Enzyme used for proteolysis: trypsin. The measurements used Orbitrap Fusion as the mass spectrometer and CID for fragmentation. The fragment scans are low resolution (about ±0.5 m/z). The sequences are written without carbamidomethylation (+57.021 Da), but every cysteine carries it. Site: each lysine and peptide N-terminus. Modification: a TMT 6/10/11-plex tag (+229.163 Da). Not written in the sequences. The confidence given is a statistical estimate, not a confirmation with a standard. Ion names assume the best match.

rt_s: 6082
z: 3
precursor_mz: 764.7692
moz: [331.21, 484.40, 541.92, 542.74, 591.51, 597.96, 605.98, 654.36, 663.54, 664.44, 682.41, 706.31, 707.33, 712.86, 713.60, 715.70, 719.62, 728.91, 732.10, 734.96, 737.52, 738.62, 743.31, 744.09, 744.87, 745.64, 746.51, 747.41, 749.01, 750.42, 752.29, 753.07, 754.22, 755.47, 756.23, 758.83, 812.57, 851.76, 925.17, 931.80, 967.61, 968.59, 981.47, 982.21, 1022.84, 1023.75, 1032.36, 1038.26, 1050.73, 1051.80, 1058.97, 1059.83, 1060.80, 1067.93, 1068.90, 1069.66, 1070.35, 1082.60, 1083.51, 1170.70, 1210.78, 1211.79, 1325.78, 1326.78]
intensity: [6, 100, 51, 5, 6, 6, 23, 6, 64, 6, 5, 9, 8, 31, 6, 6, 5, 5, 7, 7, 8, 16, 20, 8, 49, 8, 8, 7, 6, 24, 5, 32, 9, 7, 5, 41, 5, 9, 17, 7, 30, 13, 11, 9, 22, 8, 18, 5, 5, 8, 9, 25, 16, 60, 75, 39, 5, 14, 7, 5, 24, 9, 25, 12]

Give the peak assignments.
y6 967.61; y6++ 484.40; y7 1082.60; y7++ 541.92; y10++ 851.76; y11++ 925.17; y12++ 981.47; b1 331.21; b3 591.51; b4 738.62; b6 1210.78; b6++ 605.98; b7 1325.78; b7++ 663.54; b9++ 749.01; b12++ 1059.83; b12-H2O++ 1050.73; precursor-H2O+++ 758.83; y6 isotope 968.59; y7 isotope 1083.51; b6 isotope 1211.79; b7 isotope 1326.78

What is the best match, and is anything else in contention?
* TIFFKDDGNYKTR, high

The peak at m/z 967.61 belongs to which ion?
The peak at m/z 967.61 is the ion y6, which here means the last 6 residues (GNYKTR), charge 1+.

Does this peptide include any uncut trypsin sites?
The count is 2, after K5 and K11.

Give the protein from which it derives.
Green fluorescent protein (GFP, P42212, Aequorea victoria), residues 97 to 109.

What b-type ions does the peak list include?
b1, b3, b4, b6, b7, b9 and b12.